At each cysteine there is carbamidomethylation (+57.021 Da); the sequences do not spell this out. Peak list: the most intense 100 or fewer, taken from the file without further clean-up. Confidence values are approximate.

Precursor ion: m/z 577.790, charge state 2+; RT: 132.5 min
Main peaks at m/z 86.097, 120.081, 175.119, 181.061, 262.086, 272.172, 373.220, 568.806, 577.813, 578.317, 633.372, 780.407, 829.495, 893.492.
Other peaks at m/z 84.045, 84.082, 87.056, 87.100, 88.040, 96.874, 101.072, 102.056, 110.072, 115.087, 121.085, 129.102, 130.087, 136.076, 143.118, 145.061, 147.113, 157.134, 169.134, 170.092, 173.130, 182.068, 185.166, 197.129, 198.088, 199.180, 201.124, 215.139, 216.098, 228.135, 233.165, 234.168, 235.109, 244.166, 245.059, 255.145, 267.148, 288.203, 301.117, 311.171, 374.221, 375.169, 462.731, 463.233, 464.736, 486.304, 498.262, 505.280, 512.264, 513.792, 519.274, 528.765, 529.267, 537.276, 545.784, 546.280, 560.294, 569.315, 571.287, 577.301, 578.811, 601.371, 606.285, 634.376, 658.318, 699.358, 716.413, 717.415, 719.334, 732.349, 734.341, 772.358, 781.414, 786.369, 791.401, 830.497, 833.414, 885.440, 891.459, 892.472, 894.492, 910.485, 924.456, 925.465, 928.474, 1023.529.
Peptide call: NM[Oxidation]IM[Oxidation]FLTPR
Assignment confidence: near certain
Mods: oxidation on M2 and oxidation on M4
Monoisotopic mass: 1153.5624 Da
Bond coverage: 7 of 8
Residues the ladder does not order: N1-M2
What each peak is: 86.097 imm. L/I | 87.056 a1 | 87.100 imm. L/I isotope | 120.081 imm. F | 121.085 imm. F isotope | 175.119 y1 | 198.088 b2-CH4SO | 245.059 b2-NH3 | 255.145 y2-NH3 | 262.086 b2 | 272.172 y2 | 311.171 b3-CH4SO | 373.220 y3 | 374.221 y3 isotope | 375.169 b3 | 486.304 y4 | 633.372 y5 | 634.376 y5 isotope | 716.413 y6-CH4SO | 717.415 y6-CH4SO isotope | 780.407 y6 | 781.414 y6 isotope | 829.495 y7-CH4SO | 830.497 y7-CH4SO isotope | 893.492 y7 | 894.492 y7 isotope

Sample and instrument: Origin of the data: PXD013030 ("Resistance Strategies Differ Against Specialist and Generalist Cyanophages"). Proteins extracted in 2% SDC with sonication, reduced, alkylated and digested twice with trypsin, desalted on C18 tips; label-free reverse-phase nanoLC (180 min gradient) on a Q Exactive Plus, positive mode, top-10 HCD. Experimental condition: organism: Synechococcus; treatment: cyanophage infection. Digest: trypsin. Fragmentation mode: HCD.